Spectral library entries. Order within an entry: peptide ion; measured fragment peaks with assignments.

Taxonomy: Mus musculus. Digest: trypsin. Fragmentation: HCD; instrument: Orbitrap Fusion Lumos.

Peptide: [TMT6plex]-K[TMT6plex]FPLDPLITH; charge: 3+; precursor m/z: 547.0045
(1269.794 0.015) "b7"
(1059.660 0.091) "b5"
(944.631 0.025) "b4"
(936.574 0.086)
(935.576 0.052)
(902.533 0.066)
(901.535 0.026)
(864.536 0.026)
(736.444 0.012)
(734.496 0.049) "b2"
(733.967 0.012)
(718.433 0.023)
(717.470 0.027) "b2-NH3"
(706.500 0.013) "a2"
(691.944 0.015) "b8++"
(677.945 0.011)
(635.401 0.213) "b7++"
(621.404 0.127)
(605.349 0.026)
(602.443 0.041)
(587.427 0.053) "b1"
(580.345 0.029) "y5"
(578.860 0.235) "b6++"
(578.368 0.011)
(564.862 0.025)
(556.865 0.071)
(534.870 0.073)
(530.333 1.000) "b5++"
(530.310 0.011)
(530.272 0.011)
(529.832 0.056)
(522.839 0.018)
(522.336 0.016)
(521.328 0.015) "b5-H2O++"
(494.341 0.032)
(492.265 0.068)
(489.359 0.021)
(481.333 0.029)
(473.239 0.011) "internal FPLD"
(472.820 0.089) "b4++"
(458.822 0.113)
(448.274 0.012)
(416.277 0.020) "b3++"
(402.280 0.022)
(377.238 0.020)
(376.275 0.051)
(370.208 0.019) "y3"
(367.752 0.157) "b2++"
(353.754 0.055)
(326.171 0.031) "internal PLD"
(324.228 0.016) "internal PLI"
(294.217 0.040) "b1++"
(280.220 0.027)
(257.124 0.180) "y2"
(248.181 0.012)
(239.114 0.108) "y2-H2O"
(230.170 0.121) "whole tag"
(213.098 0.012)
(211.144 0.050) "internal PL"
(195.087 0.024)
(183.149 0.041) "internal PL-CO"
(178.306 0.013)
(156.077 0.303) "y1"
(110.071 0.045) "imm H"
Confidence: 99%

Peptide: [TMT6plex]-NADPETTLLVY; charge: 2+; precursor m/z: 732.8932
(1084.552 0.032)
(1071.553 0.096) "b8"
(1053.537 0.045) "b8-H2O"
(958.467 0.242) "b7"
(949.454 0.047)
(940.456 0.428) "b7-H2O"
(930.473 0.050) "a7"
(922.446 0.046)
(917.504 0.027) "y8-H2O"
(914.441 0.064)
(898.474 0.029)
(896.429 0.036)
(857.420 0.085) "b6"
(846.466 0.060)
(839.409 0.201) "b6-H2O"
(829.427 0.028) "a6"
(817.431 0.056)
(756.372 0.303) "b5"
(728.379 0.029) "a5"
(705.386 0.045)
(687.394 0.052)
(686.392 0.049)
(680.429 0.038)
(670.362 0.036)
(627.329 0.095) "b4"
(619.338 0.051)
(618.292 0.033)
(567.344 0.109)
(530.277 1.000) "b3"
(491.281 0.033)
(472.239 0.077)
(470.732 0.151)
(461.726 0.220)
(430.285 0.042)
(429.214 0.028)
(420.208 0.117)
(415.250 0.062) "b2"
(411.203 0.027)
(393.176 0.034)
(378.690 0.070)
(376.276 0.037)
(375.187 0.041)
(344.213 0.057) "b1"
(343.253 0.040)
(340.718 0.032)
(314.168 0.102)
(310.139 0.103)
(284.176 0.037)
(269.113 0.061)
(265.641 0.027)
(248.180 0.036)
(230.170 0.150) "whole tag"
(230.113 0.068)
(227.102 0.095) "internal PE"
(213.087 0.028) "internal DP"
(199.107 0.043) "internal PE-CO"
(198.076 0.083)
(185.164 0.042)
(185.092 0.078) "internal DP-CO"
(182.081 0.038) "y1"
(178.307 0.076)
(175.119 0.032)
(167.081 0.039)
(159.091 0.044)
Confidence: 99%

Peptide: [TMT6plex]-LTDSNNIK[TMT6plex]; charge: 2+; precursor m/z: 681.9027
(1207.685 0.308)
(1207.601 0.039)
(1205.676 0.357)
(1205.591 0.044)
(1204.674 0.075)
(1190.659 0.090)
(1188.650 0.132)
(1187.560 0.048)
(1133.631 0.127)
(1058.519 0.225)
(1020.553 0.224) "y7"
(1005.541 0.042)
(1003.525 0.065) "y7-NH3"
(987.530 0.118) "b7"
(959.535 0.066) "a7"
(929.477 0.412)
(919.505 0.114) "y6"
(901.482 0.102)
(883.436 0.055)
(874.445 0.292) "b6"
(846.449 0.096) "a6"
(804.477 0.332) "y5"
(800.434 0.445)
(782.426 0.039)
(772.437 0.041)
(760.404 0.124) "b5"
(751.349 0.081)
(741.426 0.068)
(731.350 0.049)
(729.397 0.469)
(717.445 0.047) "y4"
(701.402 0.081)
(673.390 0.127) "prec-NH3++"
(672.898 0.066) "prec-H2O++"
(646.362 0.065) "b4"
(622.303 0.088)
(612.384 0.054)
(604.296 0.047)
(603.401 0.092) "y3"
(600.355 0.227)
(571.321 0.046)
(559.328 0.441) "b3"
(489.359 0.104) "y2"
(471.312 0.111)
(444.301 0.078) "b2"
(400.275 0.050)
(376.275 0.518) "y1"
(358.228 0.125)
(343.254 0.242) "b1"
(317.202 0.052)
(315.259 0.195) "a1"
(270.108 0.046)
(259.092 0.102)
(248.180 0.061)
(241.081 0.121)
(231.097 0.039)
(230.170 1.000) "whole tag"
(213.087 0.042)
(201.087 0.083)
(193.633 0.074)
(188.159 0.053)
(177.087 0.040)
(175.119 0.074)
(173.149 0.046)
Confidence: 99%

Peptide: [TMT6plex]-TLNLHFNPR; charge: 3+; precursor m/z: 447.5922
(680.326 0.022)
(671.428 0.251) "b4"
(670.341 0.231) "y5"
(643.434 0.179) "a4"
(626.414 0.029)
(617.331 0.078)
(616.328 0.063)
(589.333 0.022)
(558.344 1.000) "b3"
(543.266 0.027)
(533.282 0.729) "y4"
(530.350 0.160) "a3"
(513.322 0.032)
(505.318 0.023)
(489.359 0.066)
(461.328 0.022)
(456.339 0.020)
(444.301 0.345) "b2"
(430.250 0.110)
(426.290 0.027) "b2-H2O"
(416.306 0.051) "a2"
(404.748 0.032) "b5++"
(402.254 0.019)
(400.275 0.021)
(399.177 0.030) "internal HFN"
(390.750 0.036)
(386.214 0.149) "y3"
(382.236 0.051)
(381.167 0.086)
(376.275 0.209)
(369.187 0.099) "y3-NH3"
(359.212 0.041)
(352.161 0.028)
(343.254 0.021)
(335.674 0.083) "y5++"
(331.217 0.278) "b1"
(326.182 0.020)
(313.207 0.019)
(303.223 0.073) "a1"
(303.144 0.020)
(287.191 0.034)
(285.134 0.067) "internal HF"
(272.171 0.197) "y2"
(272.145 0.022)
(262.118 0.030) "internal FN"
(257.139 0.041) "internal HF-CO"
(255.145 0.323) "y2-NH3"
(251.150 0.031) "internal LH"
(249.098 0.021)
(248.181 0.095)
(235.118 0.025)
(234.123 0.025) "internal FN-CO"
(230.170 0.332) "whole tag"
(223.155 0.027) "internal LH-CO"
(212.139 0.047)
(178.307 0.059)
(176.159 0.033)
(175.119 0.128) "y1"
(166.061 0.020)
(159.092 0.065)
(158.092 0.025) "y1-NH3"
(140.082 0.021)
(120.081 0.039) "imm F"
(110.071 0.208) "imm H"
Confidence: 99%

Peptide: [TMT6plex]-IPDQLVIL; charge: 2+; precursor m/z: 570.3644
(984.549 0.026)
(983.537 0.020)
(982.534 0.019)
(955.516 0.028)
(927.521 0.025)
(895.545 0.168) "b6"
(867.549 0.055) "a6"
(808.447 0.211)
(807.445 0.109)
(804.481 0.019)
(799.476 0.016)
(796.476 0.577) "b5"
(768.481 0.159) "a5"
(757.427 0.032)
(752.486 0.016)
(736.389 0.035)
(693.420 0.016)
(691.397 0.082)
(686.391 0.018)
(683.392 1.000) "b4"
(655.396 0.062) "a4"
(641.417 0.020)
(620.359 0.047)
(594.352 0.027)
(593.349 0.027)
(592.365 0.018)
(572.360 0.125)
(555.334 0.415) "b3"
(542.386 0.039)
(529.318 0.017)
(507.275 0.025)
(496.801 0.020)
(471.313 0.038)
(457.341 0.093) "y4"
(457.297 0.098)
(456.337 0.056)
(454.230 0.053) "internal PDQL"
(430.286 0.016)
(429.301 0.025)
(414.290 0.023)
(376.275 0.040)
(358.229 0.037)
(344.213 0.027)
(343.254 0.562) "b1"
(342.200 0.039)
(341.145 0.109) "internal PDQ"
(329.238 0.032)
(323.134 0.023)
(315.259 0.142) "a1"
(286.683 0.033)
(278.171 0.043)
(245.186 0.107) "y2"
(230.170 0.225) "whole tag"
(220.657 0.043)
(213.159 0.024) "internal LV"
(213.087 0.019) "internal PD"
(205.097 0.018)
(188.159 0.016)
(188.070 0.030)
(185.165 0.042) "internal LV-CO"
(178.307 0.030)
(159.092 0.016)
(136.076 0.023)
(120.081 0.044)
Confidence: 95%